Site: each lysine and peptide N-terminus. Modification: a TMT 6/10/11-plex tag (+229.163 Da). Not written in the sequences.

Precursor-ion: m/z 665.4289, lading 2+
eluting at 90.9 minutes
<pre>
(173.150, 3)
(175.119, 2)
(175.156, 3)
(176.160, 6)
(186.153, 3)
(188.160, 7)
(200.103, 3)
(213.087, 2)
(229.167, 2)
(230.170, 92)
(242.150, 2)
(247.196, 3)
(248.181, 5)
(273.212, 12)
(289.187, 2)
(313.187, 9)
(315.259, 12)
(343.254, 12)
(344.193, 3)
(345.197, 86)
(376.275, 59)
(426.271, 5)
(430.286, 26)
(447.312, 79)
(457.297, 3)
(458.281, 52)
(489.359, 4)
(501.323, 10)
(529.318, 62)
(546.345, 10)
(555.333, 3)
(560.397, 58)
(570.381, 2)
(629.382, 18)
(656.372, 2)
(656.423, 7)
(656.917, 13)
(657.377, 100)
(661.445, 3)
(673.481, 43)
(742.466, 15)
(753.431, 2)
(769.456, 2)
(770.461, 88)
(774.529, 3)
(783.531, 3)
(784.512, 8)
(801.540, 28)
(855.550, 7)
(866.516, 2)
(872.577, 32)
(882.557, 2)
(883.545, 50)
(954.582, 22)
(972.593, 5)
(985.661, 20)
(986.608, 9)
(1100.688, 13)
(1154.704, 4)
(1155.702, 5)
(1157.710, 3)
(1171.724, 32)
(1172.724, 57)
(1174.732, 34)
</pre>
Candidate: DLAQLIAK
ID confidence: 99%
PTMs: only the fixed ones | Elemental formula: C55[13C]8H110N12[15N]2O16 | Calculated mass: 1328.8433 Da | Precursor error: -0.1 ppm | Backbone bonds with an ion: 7 of 7 | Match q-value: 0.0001 | From protein: Heat shock protein 75 kDa, mitochondrial (Trap1, A1Z6L9) | Neutral mass: 1328.843 Da
Peak identities:
657.377 b4
230.170 cleaved tag
770.461 b5
345.197 b1
447.312 y2
529.318 b3
376.275 y1
560.397 y3
458.281 b2
883.545 b6
673.481 y4
872.577 y6
801.540 y5
430.286 a2
954.582 b7
985.661 y7
629.382 a4
742.466 a5
656.917 precursor-NH3²⁺
501.323 a3
313.187 int. LAQ
784.512 y5-NH3
656.423 precursor-H2O²⁺
855.550 y6-NH3
426.271 int. LAQL
200.103 int. AQ
242.150 int. QL
866.516 b6-NH3
753.431 b5-NH3
Further peaks fit a co-eluting peptide: IPDITAIK, 2+, precursor 664.93. Ions: y2 489.359, b3 555.333, y4 661.445, y5 774.529, y7 986.608

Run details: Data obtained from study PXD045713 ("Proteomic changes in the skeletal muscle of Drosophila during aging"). The sample analysed here came from Drosophila melanogaster. Conditions of this sample: run type: fraction series; strain: w1118; material: thorax (skeletal muscle), male; mixed conditions: age 1 week and 8 weeks; fraction: 6. Digestion of the proteins employed trypsin. The measurements used Orbitrap Fusion as the mass spectrometer and HCD for fragmentation.